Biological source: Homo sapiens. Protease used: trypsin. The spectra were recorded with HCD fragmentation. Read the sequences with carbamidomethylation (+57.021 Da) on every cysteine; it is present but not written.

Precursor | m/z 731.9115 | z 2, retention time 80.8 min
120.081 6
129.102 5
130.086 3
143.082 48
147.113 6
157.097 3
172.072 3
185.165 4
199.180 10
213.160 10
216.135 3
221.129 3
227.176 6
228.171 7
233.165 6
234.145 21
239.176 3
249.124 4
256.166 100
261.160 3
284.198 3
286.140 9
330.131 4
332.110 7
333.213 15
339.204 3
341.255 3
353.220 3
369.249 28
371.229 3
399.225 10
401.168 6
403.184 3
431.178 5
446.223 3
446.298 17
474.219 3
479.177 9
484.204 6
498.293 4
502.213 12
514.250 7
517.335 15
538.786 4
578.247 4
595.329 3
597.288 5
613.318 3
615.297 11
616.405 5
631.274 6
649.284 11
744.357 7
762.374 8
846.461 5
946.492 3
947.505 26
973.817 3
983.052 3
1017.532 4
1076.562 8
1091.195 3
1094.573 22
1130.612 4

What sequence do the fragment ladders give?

The neutral mass calculated from the precursor m/z 731.9115 and charge 2+ is 1461.808 Da.

y ions: C-terminus first, starting mass water plus a proton (19.018):
y1 147.113: +128.095 = K
y2 234.145: +87.032 = S
y3 333.213: +99.068 = V
y4 446.298: +113.085 = L/I
y5 517.335: +71.037 = A
y6 616.405: +99.070 = V
y8 846.461: +230.056 = possibly D + D
y9 947.505: +101.044 = T
y10 1094.573: +147.068 = F
End of the y ladder to MH+: 368.24 = a gap of unknown composition

In the b series, reading runs from the N-terminus and begins at a proton (1.007):
b(n) 143.082: +142.075 = possibly A + A
b(n) 256.166: +113.084 = L/I
b(n) 369.249: +113.083 = L/I
b(n) 946.492: +577.243 = a gap of unknown composition
b(n) 1017.532: +71.040 = A
b(n) 1130.612: +113.080 = L/I
Going from the last b ion to the whole peptide (MH+ minus water): 314.19 = a mass that would fit K + W

Partial sequence: (142.075 Da)LLFT(230.056 Da)VALVSK. Leu and Ile weigh the same, so both are written L.

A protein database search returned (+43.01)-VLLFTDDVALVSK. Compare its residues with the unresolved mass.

142.075: (+43.01)-V, 142.074 by calculation
230.056: DD, 230.054 by calculation
Total: 1461.808 Da calculated, 1461.808 Da from the precursor.

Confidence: 99%
Assigned peaks:
m/z 256.166: b2
m/z 143.082: b1
m/z 369.249: b3
m/z 947.505: y9
m/z 1094.573: y10
m/z 234.145: y2
m/z 446.298: y4
m/z 333.213: y3
m/z 517.335: y5
m/z 213.160: int. LV
m/z 399.225: int. DVAL
m/z 199.180: int. LL-CO
m/z 479.177: int. FTDD
m/z 286.140: int. DVA
m/z 1076.562: y10-H2O
m/z 228.171: a2
m/z 332.110: int. TDD
m/z 147.113: y1
m/z 120.081: immonium F
m/z 401.168: int. DDVA
m/z 233.165: int. LF-CO
m/z 227.176: int. LL
m/z 846.461: y8
m/z 616.405: y6
m/z 129.102: y1-H2O
m/z 431.178: int. TDDV
m/z 1130.612: b10
m/z 249.124: int. FT
m/z 1017.532: b9
m/z 185.165: int. LV-CO
m/z 330.131: int. DDV
m/z 538.786: y10-H2O++
m/z 284.198: int. VAL
m/z 261.160: int. LF
m/z 216.135: y2-H2O
m/z 341.255: a3
m/z 130.086: y1-NH3
m/z 595.329: y11-H2O++
m/z 946.492: b8
m/z 371.229: int. ALVS
m/z 221.129: int. FT-CO